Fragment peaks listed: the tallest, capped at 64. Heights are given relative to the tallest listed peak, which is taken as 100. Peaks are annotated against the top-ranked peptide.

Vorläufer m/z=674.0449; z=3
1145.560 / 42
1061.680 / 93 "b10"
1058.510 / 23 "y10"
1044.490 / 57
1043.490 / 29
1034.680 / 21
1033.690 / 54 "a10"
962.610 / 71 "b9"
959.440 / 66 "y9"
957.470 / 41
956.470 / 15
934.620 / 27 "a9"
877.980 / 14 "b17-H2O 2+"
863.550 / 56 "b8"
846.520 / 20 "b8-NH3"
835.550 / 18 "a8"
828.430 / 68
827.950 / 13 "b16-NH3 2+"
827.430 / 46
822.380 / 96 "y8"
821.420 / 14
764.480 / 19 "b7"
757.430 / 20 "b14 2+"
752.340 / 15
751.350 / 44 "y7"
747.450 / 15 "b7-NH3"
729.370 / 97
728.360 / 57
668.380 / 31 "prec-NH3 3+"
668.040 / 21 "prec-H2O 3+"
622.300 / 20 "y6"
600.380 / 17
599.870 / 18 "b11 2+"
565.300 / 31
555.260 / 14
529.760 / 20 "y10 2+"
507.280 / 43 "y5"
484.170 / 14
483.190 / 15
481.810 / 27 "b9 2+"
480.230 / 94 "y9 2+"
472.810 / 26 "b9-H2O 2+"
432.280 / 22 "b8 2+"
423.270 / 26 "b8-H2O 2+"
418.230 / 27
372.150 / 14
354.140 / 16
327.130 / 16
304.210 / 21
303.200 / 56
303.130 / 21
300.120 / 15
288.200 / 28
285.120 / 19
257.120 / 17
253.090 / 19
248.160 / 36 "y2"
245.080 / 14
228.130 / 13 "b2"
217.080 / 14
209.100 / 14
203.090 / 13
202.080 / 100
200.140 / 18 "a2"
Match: QVLRPGLVVVHAEDGTTTK
Confidence in the match: high, 99%
Elemental formula: C88H150N26O28
Monoisotopic mass: 2019.1113 Da
Precursor error: +0.8 ppm
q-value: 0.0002
Observed mass: 2019.113 Da
Cleavage: one end was not made by the enzyme
Residues the ladder does not order: Q1-V2, L3-L7, G15-T17, T18-K19

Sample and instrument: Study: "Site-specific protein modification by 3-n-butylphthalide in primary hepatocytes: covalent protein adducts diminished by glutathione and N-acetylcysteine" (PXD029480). Sample origin: Rattus norvegicus. Proteins were subjected to digestion with trypsin. Data were collected on Q Exactive HF-X.